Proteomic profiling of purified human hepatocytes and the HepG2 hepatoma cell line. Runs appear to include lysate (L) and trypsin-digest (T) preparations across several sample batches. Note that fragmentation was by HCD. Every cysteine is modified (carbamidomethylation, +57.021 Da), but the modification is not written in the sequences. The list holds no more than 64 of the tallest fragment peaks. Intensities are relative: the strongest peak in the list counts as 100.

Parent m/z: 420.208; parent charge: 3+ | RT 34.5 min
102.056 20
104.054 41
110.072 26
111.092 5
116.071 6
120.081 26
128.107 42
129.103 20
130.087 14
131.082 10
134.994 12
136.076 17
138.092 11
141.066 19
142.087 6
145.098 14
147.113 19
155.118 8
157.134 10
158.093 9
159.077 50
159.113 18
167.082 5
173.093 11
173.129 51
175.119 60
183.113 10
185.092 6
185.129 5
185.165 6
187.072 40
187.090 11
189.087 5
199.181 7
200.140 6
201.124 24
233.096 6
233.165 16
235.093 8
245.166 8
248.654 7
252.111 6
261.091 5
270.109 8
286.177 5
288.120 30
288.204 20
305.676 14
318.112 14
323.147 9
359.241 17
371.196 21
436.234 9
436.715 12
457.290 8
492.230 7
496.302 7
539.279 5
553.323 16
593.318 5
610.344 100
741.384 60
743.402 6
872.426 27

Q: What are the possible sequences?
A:
1. VTGEMMGGHAIR	99%

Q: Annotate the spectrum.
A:
102.056  immonium E
104.054  immonium M
110.072  immonium H
131.082  internal TG-CO
141.066  internal TG-H2O
157.134  internal AI-CO
158.093  y1-NH3
159.077  internal TG
173.129  a2
175.119  y1
183.113  b2-H2O
185.129  internal AI
187.072  internal GE
201.124  b2
233.096  internal EM-CO
248.654  y4++
252.111  internal GGH
261.091  internal EM
270.109  internal TGE-H2O
288.120  internal TGE
288.204  y2
305.676  y6++
318.112  internal GEM
323.147  internal GGHA
359.241  y3
371.196  y7++
436.715  y8++
492.230  y9-H2O++
496.302  y4
553.323  y5
593.318  y6-NH3
610.344  y6
741.384  y7
872.426  y8

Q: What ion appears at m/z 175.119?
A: The ion y1 gives the peak at m/z 175.119; it corresponds to the last residue (R), charge 1+.

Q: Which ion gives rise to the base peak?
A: The ion observed at m/z 610.344 is y6. It represents the last 6 residues (GGHAIR), charge 1+.

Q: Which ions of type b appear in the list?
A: b2.